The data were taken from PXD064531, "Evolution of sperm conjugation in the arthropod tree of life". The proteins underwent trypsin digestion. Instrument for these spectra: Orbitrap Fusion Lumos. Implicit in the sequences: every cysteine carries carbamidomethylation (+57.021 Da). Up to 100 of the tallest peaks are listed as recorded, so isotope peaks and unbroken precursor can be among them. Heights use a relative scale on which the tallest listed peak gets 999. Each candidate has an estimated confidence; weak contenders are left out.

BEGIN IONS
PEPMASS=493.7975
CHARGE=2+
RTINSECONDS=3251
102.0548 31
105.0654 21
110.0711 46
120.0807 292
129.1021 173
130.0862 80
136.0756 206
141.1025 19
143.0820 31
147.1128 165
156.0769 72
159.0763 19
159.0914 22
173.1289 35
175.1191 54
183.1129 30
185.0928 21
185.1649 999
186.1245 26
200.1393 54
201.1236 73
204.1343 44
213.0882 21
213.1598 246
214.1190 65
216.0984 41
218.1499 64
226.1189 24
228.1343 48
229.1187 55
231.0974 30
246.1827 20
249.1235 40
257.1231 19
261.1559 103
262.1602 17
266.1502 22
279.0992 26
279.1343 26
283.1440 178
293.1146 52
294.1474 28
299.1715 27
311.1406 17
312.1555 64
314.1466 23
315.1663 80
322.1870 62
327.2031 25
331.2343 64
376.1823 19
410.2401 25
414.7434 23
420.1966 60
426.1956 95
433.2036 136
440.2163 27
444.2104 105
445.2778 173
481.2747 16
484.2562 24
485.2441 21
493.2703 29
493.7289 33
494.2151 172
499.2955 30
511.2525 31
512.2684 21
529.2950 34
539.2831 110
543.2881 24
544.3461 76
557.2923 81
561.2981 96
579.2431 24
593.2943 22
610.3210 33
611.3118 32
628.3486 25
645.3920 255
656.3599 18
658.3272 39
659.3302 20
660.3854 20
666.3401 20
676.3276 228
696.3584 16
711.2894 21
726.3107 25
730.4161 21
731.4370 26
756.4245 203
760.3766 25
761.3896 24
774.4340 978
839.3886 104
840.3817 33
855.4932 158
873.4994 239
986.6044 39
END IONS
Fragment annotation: 147.11 y1+ +K; 218.15 y2+ +A; 331.23 y3+ +L; 445.28 y4+ +N; 544.35 y5+ +V; 645.39 y6+ +T; 774.43 y7+ +E; 873.50 y8+ +V; 213.16 b2+ +LV; 656.36 b6+; 129.10 y1-H2O+; 130.09 y1-NH3+; 200.14 y2-H2O+; 201.12 y2-NH3+; 756.42 y7-H2O+; 855.49 y8-H2O+; 185.16 a2+; 186.12 internal-VN-CO; 213.09 internal-ET-H2O; 214.12 internal-VN; 228.13 internal-NL; 229.12 internal-VE; 231.10 internal-ET; 299.17 internal-NLA; 315.17 internal-TVN; 327.20 internal-VNL; 444.21 internal-ETVN; 102.05 immonium E
Peptide call: LVETVNLAK (high)
Formula: C44H79N11O14; Calculated mass: 985.5808 Da; Bond coverage: 8 of 8; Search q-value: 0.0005; Order not fixed by the main ion series: none